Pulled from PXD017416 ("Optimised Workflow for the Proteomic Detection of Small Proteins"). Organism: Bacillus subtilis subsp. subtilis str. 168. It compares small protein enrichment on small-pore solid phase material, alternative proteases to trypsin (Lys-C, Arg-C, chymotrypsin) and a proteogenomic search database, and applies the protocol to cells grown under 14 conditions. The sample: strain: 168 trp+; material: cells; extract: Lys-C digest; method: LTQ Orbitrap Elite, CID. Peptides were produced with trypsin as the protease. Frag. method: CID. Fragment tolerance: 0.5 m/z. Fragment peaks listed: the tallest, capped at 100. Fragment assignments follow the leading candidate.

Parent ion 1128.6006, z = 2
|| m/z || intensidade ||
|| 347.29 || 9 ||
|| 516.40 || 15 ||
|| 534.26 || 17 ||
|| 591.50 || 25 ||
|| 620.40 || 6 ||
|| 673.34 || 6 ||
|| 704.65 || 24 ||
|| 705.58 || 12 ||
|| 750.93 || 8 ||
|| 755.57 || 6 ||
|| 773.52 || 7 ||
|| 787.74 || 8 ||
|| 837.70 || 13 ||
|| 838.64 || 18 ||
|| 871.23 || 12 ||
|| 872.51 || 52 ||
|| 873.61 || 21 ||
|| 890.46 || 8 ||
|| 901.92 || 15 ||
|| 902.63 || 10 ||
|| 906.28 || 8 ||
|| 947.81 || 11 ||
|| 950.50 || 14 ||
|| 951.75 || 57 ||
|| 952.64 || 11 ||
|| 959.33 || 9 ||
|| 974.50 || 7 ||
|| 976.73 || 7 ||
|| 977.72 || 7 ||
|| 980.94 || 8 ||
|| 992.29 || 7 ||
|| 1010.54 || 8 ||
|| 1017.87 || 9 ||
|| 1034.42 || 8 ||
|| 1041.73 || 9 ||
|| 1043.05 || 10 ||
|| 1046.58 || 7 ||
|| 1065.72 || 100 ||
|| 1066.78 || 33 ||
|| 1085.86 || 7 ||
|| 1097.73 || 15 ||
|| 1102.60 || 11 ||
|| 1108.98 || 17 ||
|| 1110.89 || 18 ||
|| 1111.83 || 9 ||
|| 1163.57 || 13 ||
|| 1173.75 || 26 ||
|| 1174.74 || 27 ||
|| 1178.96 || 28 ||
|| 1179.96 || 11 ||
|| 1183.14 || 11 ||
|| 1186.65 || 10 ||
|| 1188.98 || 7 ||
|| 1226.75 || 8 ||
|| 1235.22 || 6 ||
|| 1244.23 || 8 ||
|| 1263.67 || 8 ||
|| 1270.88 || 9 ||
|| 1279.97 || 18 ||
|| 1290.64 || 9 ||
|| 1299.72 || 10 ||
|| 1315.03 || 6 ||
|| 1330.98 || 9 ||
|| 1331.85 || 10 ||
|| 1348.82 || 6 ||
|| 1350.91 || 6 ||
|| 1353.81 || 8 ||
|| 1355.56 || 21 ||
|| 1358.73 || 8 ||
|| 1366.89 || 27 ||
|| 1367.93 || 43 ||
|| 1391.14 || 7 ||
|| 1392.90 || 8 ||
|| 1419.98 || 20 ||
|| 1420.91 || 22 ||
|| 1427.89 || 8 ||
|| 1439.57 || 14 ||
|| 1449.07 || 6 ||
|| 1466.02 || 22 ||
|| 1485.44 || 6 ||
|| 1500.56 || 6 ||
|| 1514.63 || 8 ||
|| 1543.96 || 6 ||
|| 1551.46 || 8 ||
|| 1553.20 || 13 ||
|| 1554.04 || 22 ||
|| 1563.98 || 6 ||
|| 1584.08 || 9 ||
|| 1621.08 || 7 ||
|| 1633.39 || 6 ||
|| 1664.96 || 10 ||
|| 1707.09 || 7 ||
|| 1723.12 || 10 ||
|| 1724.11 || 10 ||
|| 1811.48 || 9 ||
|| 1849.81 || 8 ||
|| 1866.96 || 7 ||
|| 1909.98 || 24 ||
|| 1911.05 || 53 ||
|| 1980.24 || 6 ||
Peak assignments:
347.29 y3
837.70 y7
951.75 y8
1065.72 y9
1178.96 y10
1279.97 y11
1366.89 y12
1466.02 y13
1553.20 y14
1723.12 y16
1043.05 y19^2
534.26 b4
591.50 b5
704.65 b6
977.72 b9
1419.98 b13
1909.98 b17
1348.82 y12-H2O
1449.07 y13-NH3
516.40 b4-H2O
773.52 b7-H2O
872.51 b8-H2O
1173.75 b11-H2O
1980.24 b18-NH3
705.58 b6 M+1
873.61 b8-H2O M+1
952.64 y8 M+1
1066.78 y9 M+1
1179.96 y10 M+1
1420.91 b13 M+1
1724.11 y16 M+1
Candidate sequences:
#1 [Carbamyl]-EFTIGLSVSTLNNPFFVSLK	high, 85%
Mods: carbamylation on the N-terminus; Chemical formula: C105H162N24O31; Monoisotopic mass: 2255.1838 Da; Precursor mass error: +1.3 ppm; Explained intensity: 47%; Backbone bonds with an ion: 12 of 19; Species: Bacillus subtilis; Order taken from the database: F2-I4, P14-V17, S18-K20